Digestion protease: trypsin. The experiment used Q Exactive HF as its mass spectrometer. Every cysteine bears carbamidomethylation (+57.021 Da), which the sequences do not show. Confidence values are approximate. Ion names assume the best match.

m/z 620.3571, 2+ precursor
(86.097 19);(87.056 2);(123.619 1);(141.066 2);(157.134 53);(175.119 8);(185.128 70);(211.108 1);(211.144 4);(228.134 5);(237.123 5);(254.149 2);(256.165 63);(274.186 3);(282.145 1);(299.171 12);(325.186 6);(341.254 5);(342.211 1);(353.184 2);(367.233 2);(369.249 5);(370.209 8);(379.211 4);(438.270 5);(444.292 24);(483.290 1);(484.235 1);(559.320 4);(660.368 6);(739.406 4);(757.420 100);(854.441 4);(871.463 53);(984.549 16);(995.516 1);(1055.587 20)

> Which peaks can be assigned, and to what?
175.12 = y(1) | 274.19 = y(2) | 444.29 = y(4) | 559.32 = y(5) | 660.37 = y(6) | 757.42 = y(7) | 379.21 = y(7)++ | 871.46 = y(8) | 984.55 = y(9) | 1055.59 = y(10) | 185.13 = b(2) | 256.17 = b(3) | 369.25 = b(4) | 483.29 = b(5) | 739.41 = y(7)-H2O | 370.21 = y(7)-H2O++ | 854.44 = y(8)-NH3 | 157.13 = a(2) | 341.25 = a(4) | 228.13 = int(LN) | 299.17 = int(ALN) | 325.19 = int(LNP) | 86.10 = imm(L/I) | 87.06 = imm(N)

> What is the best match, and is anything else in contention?
AIALNPTDGIVR - 0.99

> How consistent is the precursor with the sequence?
The theoretical value, m/z 620.3564, yields a relative error of +1.1 ppm.

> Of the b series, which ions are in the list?
b2, b3, b4 and b5.

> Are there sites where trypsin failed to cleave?
It has none.

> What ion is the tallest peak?
The peak at m/z 757.420 comes from y(7), that is, the last 7 residues (PTDGIVR), charge 1+.